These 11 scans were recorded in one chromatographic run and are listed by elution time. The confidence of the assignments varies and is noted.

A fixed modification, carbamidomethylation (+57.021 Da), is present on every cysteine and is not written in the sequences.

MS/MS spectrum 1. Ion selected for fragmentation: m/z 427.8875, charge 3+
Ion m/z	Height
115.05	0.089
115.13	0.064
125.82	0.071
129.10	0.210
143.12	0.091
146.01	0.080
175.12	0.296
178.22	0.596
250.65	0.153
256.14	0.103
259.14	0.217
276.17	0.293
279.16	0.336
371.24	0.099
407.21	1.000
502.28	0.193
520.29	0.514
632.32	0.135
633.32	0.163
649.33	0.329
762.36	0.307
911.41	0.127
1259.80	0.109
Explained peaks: 175.12 y1 +R, 276.17 y2 +T, 407.21 y3 +M, 520.29 y4 +I, 649.33 y5 +E, 911.41 y7 +MM, 371.24 b2 +KK[GG], 502.28 b3 +M, 633.32 b4 +M, 762.36 b5 +E, 259.14 y2-NH3
ID: KK[GG]MMEIMTR
Chance of being right: 90%
Competing matches: K[GG]KMMEIMTR - 5%
The fragments leave the site open.
Modifications: a diglycine remnant of ubiquitin on K2
Molecular formula: C52H96N16O15S3
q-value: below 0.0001
Protein: Small ribosomal subunit protein eS1 (RPS3A, P61247)
Position in protein: 166-174
Protein's organism: Homo sapiens

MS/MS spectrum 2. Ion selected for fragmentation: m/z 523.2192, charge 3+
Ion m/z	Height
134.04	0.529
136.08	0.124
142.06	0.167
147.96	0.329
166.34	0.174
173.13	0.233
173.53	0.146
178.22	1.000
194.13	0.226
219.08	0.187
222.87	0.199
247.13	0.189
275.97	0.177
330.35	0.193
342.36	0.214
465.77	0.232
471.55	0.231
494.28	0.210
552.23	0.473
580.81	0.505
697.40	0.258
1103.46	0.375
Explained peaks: 134.04 y1 +D, 247.13 y2 +L, 1103.46 b8, 552.23 b8^2
ID: DKK[GG]DEEEDMSLD
Chance of being right: 45%
Competing matches: DK[GG]KDEEEDMSLD - 45%
The fragments leave the site open.
Protein: Proteasomal ubiquitin receptor ADRM1 (ADRM1, Q16186)
Position in protein: 396-407
Protein's organism: Homo sapiens

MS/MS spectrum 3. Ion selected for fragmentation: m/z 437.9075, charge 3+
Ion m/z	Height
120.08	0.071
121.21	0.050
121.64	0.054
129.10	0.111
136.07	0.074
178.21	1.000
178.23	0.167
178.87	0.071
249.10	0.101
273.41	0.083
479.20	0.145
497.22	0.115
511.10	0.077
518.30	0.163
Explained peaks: 518.30 y3 +K[GG]EK, 249.10 b2 +[Gln->pyro-Glu]-QH, 497.22 b4 +FT, 129.10 y1-H2O, 479.20 b4-H2O, 120.08 imm(F)
ID: [Gln->pyro-Glu]-QHFTIALK[GG]EK
Chance of being right: 85%
Competing matches: something else - 15%
Modifications: cyclisation to pyroglutamate on the N-terminus and a diglycine remnant of ubiquitin on K8
Molecular formula: C60H94N16O17
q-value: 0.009
Protein: E3 ubiquitin-protein ligase RNF31 (RNF31, Q96EP0)
Position in protein: 728-737
Protein's organism: Homo sapiens

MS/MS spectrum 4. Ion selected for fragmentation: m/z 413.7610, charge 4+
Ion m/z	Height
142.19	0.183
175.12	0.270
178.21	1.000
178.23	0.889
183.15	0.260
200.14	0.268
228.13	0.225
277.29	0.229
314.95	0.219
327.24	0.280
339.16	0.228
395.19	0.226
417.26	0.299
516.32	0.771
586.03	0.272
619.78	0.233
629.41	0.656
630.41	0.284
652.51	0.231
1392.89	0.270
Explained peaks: 175.12 y1 +R, 417.26 y2 +K[GG], 516.32 y3 +V, 629.41 y4 +L, 327.24 b3 +KVV
ID: KVVVEQLNLLVK[GG]R
Chance of being right: 90%
Competing matches: none in contention
Modifications: a diglycine remnant of ubiquitin on K12
Molecular formula: C74H134N22O20
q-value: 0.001
Protein: Mannose-6-phosphate isomerase (MPI, P34949)
Position in protein: 207-219
Protein's organism: Homo sapiens

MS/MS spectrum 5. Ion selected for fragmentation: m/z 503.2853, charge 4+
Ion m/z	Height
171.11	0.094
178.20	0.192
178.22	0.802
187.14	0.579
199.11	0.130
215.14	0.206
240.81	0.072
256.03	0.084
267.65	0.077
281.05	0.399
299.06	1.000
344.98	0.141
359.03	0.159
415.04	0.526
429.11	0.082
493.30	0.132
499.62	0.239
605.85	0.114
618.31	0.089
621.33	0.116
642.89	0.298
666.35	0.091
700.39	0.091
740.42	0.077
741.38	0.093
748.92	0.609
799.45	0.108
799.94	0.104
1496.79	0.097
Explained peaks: 493.30 y8^2, 642.89 y10^2 +GK[GG], 700.39 y11^2 +D, 748.92 y12^2 +P, 499.62 y12^3, 799.45 y13^2 +T, 215.14 b2 +TL, 605.85 y9-NH3^2, 740.42 y12-NH3^2, 187.14 a2
ID: TLTPTPDGK[GG]TMLRPVLR
Chance of being right: 90%
Competing matches: none in contention
Modifications: a diglycine remnant of ubiquitin on K9
Molecular formula: C87H152N26O26S
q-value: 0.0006
Protein: Rho guanine nucleotide exchange factor 1 (ARHGEF1, Q92888)
Position in protein: 693-709
Protein's organism: Homo sapiens

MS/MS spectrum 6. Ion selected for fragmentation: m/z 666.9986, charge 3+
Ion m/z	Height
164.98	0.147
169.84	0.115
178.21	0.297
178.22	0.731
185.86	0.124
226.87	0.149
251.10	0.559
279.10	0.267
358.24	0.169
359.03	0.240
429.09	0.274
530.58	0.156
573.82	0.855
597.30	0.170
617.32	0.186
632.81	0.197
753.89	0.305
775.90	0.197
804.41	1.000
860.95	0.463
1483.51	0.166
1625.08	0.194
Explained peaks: 597.30 y10^2, 632.81 y11^2 +A, 753.89 y12^2 +K[GG], 804.41 y13^2 +T, 860.95 y14^2 +I, 279.10 b2 +DY, 251.10 a2
ID: DYITK[GG]ASSMREDLVEK
Chance of being right: 90%
Competing matches: none in contention
Modifications: a diglycine remnant of ubiquitin on K5
Molecular formula: C84H139N23O31S
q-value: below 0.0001
Protein: Pericentriolar material 1 protein (PCM1, Q15154)
Position in protein: 214-229
Protein's organism: Homo sapiens

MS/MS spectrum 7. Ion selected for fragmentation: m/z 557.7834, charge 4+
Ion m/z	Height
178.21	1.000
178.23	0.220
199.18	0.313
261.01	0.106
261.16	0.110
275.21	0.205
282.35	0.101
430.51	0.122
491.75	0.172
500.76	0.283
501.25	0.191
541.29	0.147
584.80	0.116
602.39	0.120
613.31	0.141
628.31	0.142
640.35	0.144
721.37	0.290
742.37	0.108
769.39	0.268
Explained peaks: 541.29 y5, 640.35 y6 +V, 769.39 y7 +E, 721.37 y12^2, 261.16 b2 +FL
ID: FLESNPVMIDAK[GG]EVSAAHR
Chance of being right: 90%
Competing matches: none in contention
Modifications: a diglycine remnant of ubiquitin on K12
Molecular formula: C96H154N28O31S
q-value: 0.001
Protein: DNA (cytosine-5)-methyltransferase 3A (DNMT3A, Q9Y6K1)
Position in protein: 772-790
Protein's organism: Homo sapiens

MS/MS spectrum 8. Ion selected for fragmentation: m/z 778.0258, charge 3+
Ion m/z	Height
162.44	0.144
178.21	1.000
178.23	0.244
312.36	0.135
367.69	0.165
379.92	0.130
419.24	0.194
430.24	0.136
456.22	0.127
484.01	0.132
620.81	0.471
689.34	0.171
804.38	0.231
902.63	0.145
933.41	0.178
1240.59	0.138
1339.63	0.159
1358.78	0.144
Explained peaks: 430.24 y4, 689.34 y7 +GAM, 804.38 y8 +D, 933.41 y9 +E, 1240.59 y12 +PPL, 620.81 y12^2
ID: SPWSNK[GG]YDPPLEDGAMPSAR
Chance of being right: 90%
Competing matches: none in contention
Modifications: a diglycine remnant of ubiquitin on K6
Molecular formula: C101H150N28O34S
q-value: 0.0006
Protein: F-actin-capping protein subunit beta (CAPZB, P47756)
Position in protein: 73-92
Protein's organism: Homo sapiens

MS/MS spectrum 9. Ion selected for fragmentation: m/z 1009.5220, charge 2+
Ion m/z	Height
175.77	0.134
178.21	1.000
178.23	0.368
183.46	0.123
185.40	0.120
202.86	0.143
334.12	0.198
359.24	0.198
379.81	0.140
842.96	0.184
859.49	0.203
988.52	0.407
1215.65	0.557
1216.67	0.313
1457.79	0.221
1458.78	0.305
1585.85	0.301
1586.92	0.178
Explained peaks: 359.24 y3 +AIR, 859.49 y7, 988.52 y8 +E, 1215.65 y10 +NI, 1457.79 y11 +K[GG], 1585.85 y12 +Q, 842.96 y13^2 +V, 334.12 b3 +AMM
ID: AMMVQK[GG]NIEMQLQAIR
Chance of being right: 90%
Competing matches: none in contention
Modifications: a diglycine remnant of ubiquitin on K6
Molecular formula: C84H148N26O25S3
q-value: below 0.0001
Protein: Cilia- and flagella-associated protein 36 (CFAP36, Q96G28)
Position in protein: 111-126
Protein's organism: Homo sapiens

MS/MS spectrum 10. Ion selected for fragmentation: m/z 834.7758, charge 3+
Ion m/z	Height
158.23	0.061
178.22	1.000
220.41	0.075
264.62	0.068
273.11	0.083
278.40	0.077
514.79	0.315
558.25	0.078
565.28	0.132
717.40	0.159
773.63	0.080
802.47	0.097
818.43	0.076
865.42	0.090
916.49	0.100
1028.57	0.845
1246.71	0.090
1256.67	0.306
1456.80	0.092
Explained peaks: 802.47 y7, 1028.57 y9 +PE, 514.79 y9^2, 1256.67 y11 +DI, 1456.80 y13 +TV, 717.40 b5, 565.28 b9-H2O^2
ID: M[Oxidation]K[GG]TILSNQTVDIPENVDITLK
Chance of being right: 90%
Competing matches: none in contention
Modifications: oxidation on M1 and a diglycine remnant of ubiquitin on K2
Molecular formula: C107H184N28O38S
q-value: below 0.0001
Protein: Large ribosomal subunit protein uL6 (RPL9, P32969)
Position in protein: 1-21
Protein's organism: Homo sapiens

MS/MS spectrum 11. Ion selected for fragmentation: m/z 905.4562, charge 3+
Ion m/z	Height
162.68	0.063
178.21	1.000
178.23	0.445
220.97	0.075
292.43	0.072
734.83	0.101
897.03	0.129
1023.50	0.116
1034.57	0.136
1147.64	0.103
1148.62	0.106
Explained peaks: 1034.57 y7, 1147.64 y8 +I, 734.83 b13^2
ID: NTHATTHNAYDLEVIDIFK[GG]IER
Chance of being right: 60%
Competing matches: something else - 40%

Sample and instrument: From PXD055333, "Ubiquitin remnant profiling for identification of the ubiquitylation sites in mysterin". Taxonomy: Homo sapiens. Sample conditions: strain: HEK293T; material: cells; extract: K-ε-GG ubiquitin remnant peptide enrichment. Cleavage enzyme: trypsin. Acquisition details: instrument Orbitrap Fusion Lumos, fragmentation HCD.